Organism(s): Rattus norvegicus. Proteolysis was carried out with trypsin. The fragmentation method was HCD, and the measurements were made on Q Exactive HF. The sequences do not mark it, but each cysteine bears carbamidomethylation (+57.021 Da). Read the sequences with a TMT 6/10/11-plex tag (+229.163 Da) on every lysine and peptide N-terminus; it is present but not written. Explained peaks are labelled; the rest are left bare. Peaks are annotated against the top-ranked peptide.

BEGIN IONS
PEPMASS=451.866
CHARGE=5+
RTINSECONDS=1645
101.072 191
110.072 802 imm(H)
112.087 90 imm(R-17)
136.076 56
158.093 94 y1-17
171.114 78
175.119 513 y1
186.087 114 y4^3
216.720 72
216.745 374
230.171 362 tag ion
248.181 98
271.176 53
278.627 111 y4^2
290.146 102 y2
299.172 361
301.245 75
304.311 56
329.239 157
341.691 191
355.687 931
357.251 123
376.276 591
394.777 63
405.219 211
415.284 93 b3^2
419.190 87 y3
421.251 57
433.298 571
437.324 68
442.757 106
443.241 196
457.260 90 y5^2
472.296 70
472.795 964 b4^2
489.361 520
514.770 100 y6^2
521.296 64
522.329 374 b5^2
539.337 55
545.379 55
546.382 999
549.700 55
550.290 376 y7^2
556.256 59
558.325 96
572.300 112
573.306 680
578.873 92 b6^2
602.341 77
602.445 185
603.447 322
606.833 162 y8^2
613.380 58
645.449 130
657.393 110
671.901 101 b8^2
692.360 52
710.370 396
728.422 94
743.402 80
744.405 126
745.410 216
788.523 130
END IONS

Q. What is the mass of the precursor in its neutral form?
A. 2254.294 Da, found by subtracting 1.00728 from the m/z and multiplying the difference by 5.

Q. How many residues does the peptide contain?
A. 13 residues in total.

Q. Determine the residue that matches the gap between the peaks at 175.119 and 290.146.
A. They sit 115.027 apart, and that matches aspartate (D) (residue mass 115.027).

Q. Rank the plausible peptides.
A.
1. IKEDVLADKHEDR: secure
Another precursor seems to contribute: EVDHVLGK/3 at m/z 452.28, with 376.276 is y1 | 433.298 is y2 | 546.382 is y3 | 573.306 is b3 | 645.449 is y4 | 710.370 is b4